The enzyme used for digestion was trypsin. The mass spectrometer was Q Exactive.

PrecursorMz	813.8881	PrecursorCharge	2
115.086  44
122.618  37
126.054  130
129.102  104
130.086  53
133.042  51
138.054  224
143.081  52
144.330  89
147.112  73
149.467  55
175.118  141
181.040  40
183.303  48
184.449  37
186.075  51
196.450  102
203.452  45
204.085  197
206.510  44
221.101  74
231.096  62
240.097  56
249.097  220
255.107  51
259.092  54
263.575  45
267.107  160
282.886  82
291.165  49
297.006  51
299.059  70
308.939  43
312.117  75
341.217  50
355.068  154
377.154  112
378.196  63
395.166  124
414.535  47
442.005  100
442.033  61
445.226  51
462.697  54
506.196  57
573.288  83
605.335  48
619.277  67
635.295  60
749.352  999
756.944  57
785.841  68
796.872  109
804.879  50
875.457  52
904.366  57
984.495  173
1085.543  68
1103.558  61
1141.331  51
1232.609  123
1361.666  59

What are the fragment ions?
147.112 [y1]; 291.165 [y3]; 378.196 [y4]; 635.295 [y6]; 1103.558 [y10]; 1232.609 [y11]; 267.107 [b2]; 395.166 [b3]; 129.102 [y1-H2O]; 130.086 [y1-NH3]; 1085.543 [y10-H2O]; 249.097 [b2-H2O]; 377.154 [b3-H2O]; 506.196 [b4-H2O]; 619.277 [b5-H2O]; 804.879 [prec-H2O²⁺]

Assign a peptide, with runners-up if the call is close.
EHQELQNLQESGSK
Confidence in the match: 0.99

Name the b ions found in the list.
b2 and b3.

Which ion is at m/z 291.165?
m/z 291.165: y3, the last 3 residues (GSK), charge 1+.

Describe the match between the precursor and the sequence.
With a calculated m/z of 813.8895, the error comes to -1.8 ppm.

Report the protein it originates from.
Endoplasmic reticulum transmembrane protein (A0A671XUG3), residues 222 to 235.